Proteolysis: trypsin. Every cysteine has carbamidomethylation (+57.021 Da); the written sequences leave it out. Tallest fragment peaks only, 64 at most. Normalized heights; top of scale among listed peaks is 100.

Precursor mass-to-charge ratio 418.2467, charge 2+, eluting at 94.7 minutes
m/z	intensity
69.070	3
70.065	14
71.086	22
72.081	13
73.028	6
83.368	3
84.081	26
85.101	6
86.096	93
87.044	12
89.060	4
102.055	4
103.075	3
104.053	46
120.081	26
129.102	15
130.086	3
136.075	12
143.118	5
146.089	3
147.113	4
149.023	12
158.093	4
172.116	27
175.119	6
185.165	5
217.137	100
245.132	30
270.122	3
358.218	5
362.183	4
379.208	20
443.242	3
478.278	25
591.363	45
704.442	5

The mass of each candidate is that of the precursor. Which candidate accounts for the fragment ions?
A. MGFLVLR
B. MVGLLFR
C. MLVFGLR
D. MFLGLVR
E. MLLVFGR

E, sequence MLLVFGR. Ion matches (b and y): 2 for A, 2 for B, 4 for C, 2 for D and 7 for E.

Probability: 0.98
Interpreted peaks:
y1 175.119
y3 379.208
y4 478.278
y5 591.363
y6 704.442
b2 245.132
b3 358.218
y1-17 158.093
y3-17 362.183
a2 217.137
V immonium 72.081
L/I immonium 86.096
M immonium 104.053
F immonium 120.081